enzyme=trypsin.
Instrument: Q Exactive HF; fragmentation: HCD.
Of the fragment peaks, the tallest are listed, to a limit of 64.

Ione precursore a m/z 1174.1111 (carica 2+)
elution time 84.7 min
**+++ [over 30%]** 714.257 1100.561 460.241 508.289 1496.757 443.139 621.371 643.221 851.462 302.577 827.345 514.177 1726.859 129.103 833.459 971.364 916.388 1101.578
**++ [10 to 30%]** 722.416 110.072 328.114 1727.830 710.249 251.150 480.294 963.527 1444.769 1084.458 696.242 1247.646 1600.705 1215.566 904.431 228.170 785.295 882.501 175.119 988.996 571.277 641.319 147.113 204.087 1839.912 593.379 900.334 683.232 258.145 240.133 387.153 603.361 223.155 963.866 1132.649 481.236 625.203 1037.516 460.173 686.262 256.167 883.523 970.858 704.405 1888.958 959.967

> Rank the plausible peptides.
AVSIHITEPAIDPVTSQQPSEK
Assignment confidence: confident

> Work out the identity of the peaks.
1100.561 -> y(10) | 460.241 -> y(4) | 508.289 -> b(5) | 1496.757 -> y(14) | 621.371 -> b(6) | 851.462 -> b(8) | 1726.859 -> y(16) | 129.103 -> y(1)-H2O | 833.459 -> b(8)-H2O | 722.416 -> b(7) | 110.072 -> imm(H) | 251.150 -> internal IH | 480.294 -> a(5) | 1247.646 -> b(12) | 1215.566 -> y(11) | 904.431 -> y(8) | 988.996 -> y(18)^2 | 571.277 -> y(5)-NH3 | 147.113 -> y(1) | 1839.912 -> y(17) | 593.379 -> a(6) | 258.145 -> b(3) | 240.133 -> b(3)-H2O | 603.361 -> b(6)-H2O | 223.155 -> internal IH-CO | 1132.649 -> b(11) | 704.405 -> b(7)-H2O

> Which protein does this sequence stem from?
Moesin/ezrin/radixin homolog 1 (GEV33_008956, A0A8J6LA58), residues 2170 to 2191.

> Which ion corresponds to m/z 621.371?
That's b(6) at m/z 621.371, in other words the first 6 residues (AVSIHI), charge 1+.

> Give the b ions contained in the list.
b3, b5, b6, b7, b8, b11 and b12.

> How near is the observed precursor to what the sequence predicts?
Calculated m/z 1174.1106 implies an error of +0.4 ppm.